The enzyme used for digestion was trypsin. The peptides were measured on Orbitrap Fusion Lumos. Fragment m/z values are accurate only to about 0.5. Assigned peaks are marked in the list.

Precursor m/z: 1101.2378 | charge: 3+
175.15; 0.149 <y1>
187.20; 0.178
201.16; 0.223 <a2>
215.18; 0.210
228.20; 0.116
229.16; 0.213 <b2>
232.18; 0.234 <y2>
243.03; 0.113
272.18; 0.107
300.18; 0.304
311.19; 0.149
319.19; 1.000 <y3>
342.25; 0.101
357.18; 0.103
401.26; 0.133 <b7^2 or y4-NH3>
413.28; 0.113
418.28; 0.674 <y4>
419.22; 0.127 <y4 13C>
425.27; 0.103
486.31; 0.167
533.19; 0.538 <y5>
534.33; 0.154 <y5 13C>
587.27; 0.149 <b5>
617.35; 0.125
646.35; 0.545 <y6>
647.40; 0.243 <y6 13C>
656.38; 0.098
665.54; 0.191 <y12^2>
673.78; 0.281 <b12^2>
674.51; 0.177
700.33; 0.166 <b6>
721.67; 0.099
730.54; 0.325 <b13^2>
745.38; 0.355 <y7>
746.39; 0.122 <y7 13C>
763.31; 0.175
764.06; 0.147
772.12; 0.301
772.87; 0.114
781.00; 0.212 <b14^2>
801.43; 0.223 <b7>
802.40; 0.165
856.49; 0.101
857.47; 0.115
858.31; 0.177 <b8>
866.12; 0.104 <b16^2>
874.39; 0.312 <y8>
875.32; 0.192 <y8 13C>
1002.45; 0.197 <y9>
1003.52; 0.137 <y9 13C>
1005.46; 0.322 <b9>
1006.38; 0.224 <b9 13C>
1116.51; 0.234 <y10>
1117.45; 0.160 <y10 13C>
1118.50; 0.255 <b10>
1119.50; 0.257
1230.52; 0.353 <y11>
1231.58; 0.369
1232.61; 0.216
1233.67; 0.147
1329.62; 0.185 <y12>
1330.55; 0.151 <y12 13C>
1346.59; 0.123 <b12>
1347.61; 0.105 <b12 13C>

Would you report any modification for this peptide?
The answer is no.

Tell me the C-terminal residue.
Arginine (R).

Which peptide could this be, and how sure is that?
DLSDRLTGFLNNITLGELVNNQEVLDVSGR - 99%